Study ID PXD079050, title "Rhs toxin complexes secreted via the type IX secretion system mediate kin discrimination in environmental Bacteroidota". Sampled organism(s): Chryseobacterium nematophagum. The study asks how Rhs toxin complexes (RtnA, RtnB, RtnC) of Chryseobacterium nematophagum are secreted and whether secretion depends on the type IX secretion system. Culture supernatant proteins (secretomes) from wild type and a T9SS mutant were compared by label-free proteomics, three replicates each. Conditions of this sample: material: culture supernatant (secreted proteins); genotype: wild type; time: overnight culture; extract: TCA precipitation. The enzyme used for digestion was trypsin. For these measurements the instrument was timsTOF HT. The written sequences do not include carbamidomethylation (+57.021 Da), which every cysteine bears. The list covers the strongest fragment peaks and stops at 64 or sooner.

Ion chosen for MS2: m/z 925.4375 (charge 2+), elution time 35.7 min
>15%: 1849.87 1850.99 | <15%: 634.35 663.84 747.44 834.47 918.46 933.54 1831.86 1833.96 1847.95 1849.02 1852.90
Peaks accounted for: 1849.87 prec
Putative peptide: (pyro)-QAIEWDGKDDFGSTVAK (60%)
Measured neutral mass: 1848.860 Da
Looks chimeric with: KGVSYVLSVPVNNTSGTK (2+), giving 634.35 b6, 747.44 b7, 834.47 b8, 933.54 b9